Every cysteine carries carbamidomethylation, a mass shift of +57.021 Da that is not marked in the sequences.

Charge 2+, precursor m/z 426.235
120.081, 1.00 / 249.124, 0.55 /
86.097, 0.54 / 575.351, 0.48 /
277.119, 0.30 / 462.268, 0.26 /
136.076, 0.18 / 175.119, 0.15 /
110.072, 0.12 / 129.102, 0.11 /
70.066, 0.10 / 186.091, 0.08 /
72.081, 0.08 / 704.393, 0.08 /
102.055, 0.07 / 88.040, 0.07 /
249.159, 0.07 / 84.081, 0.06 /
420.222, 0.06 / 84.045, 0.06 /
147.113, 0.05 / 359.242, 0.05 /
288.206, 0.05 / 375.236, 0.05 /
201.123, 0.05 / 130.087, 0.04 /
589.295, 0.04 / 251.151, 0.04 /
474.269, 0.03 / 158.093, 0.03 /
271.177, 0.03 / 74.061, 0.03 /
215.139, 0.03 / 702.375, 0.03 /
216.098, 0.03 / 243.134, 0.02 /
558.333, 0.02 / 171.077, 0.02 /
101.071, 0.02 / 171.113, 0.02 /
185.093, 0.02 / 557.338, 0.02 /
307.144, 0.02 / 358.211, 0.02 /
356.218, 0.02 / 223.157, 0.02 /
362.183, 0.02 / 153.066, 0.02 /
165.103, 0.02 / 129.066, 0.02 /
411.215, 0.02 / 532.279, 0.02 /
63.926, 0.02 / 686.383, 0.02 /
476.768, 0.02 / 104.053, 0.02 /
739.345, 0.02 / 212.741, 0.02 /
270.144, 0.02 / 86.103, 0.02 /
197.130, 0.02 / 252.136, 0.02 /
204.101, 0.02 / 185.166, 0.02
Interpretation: FELSSLR, almost certain, 99%
Elemental formula: C38H62N10O12
Theoretical neutral mass: 850.4549 Da
Intensity explained: 68%
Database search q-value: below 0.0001
Protein: Titin (Ttn, A2ASS6)
Position in protein: 33924-33930
Species: Mus musculus
Residues whose order the peaks leave open: none
Peak assignments:
120.081, 1.00 [imm F] / 249.124, 0.55 [a2] /
86.097, 0.54 [imm L/I] / 575.351, 0.48 [y5] /
277.119, 0.30 [b2] / 462.268, 0.26 [y4] /
136.076, 0.18 [?] / 175.119, 0.15 [y1] /
110.072, 0.12 [?] / 129.102, 0.11 [?] /
70.066, 0.10 [?] / 186.091, 0.08 [?] /
72.081, 0.08 [?] / 704.393, 0.08 [y6] /
102.055, 0.07 [imm E] / 88.040, 0.07 [?] /
249.159, 0.07 [?] / 84.081, 0.06 [?] /
420.222, 0.06 [?] / 84.045, 0.06 [imm E-H2O] /
147.113, 0.05 [?] / 359.242, 0.05 [?] /
288.206, 0.05 [y2] / 375.236, 0.05 [y3] /
201.123, 0.05 [internal-LS] / 130.087, 0.04 [?] /
589.295, 0.04 [?] / 251.151, 0.04 [?] /
474.269, 0.03 [?] / 158.093, 0.03 [y1-NH3] /
271.177, 0.03 [y2-NH3] / 74.061, 0.03 [?] /
215.139, 0.03 [internal-EL-CO] / 702.375, 0.03 [?] /
216.098, 0.03 [?] / 243.134, 0.02 [internal-EL] /
558.333, 0.02 [?] / 171.077, 0.02 [?] /
101.071, 0.02 [?] / 171.113, 0.02 [?] /
185.093, 0.02 [?] / 557.338, 0.02 [y5-H2O] /
307.144, 0.02 [?] / 358.211, 0.02 [y3-NH3] /
356.218, 0.02 [?] / 223.157, 0.02 [?] /
362.183, 0.02 [?] / 153.066, 0.02 [?] /
165.103, 0.02 [?] / 129.066, 0.02 [?] /
411.215, 0.02 [?] / 532.279, 0.02 [?] /
63.926, 0.02 [?] / 686.383, 0.02 [y6-H2O] /
476.768, 0.02 [?] / 104.053, 0.02 [?] /
739.345, 0.02 [?] / 212.741, 0.02 [?] /
270.144, 0.02 [?] / 86.103, 0.02 [?] /
197.130, 0.02 [?] / 252.136, 0.02 [?] /
204.101, 0.02 [?] / 185.166, 0.02 [?]

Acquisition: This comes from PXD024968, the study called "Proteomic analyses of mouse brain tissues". The sample material stems from Mus musculus. Digested with trypsin. Precursors were fragmented using HCD; instrument: Q Exactive HF.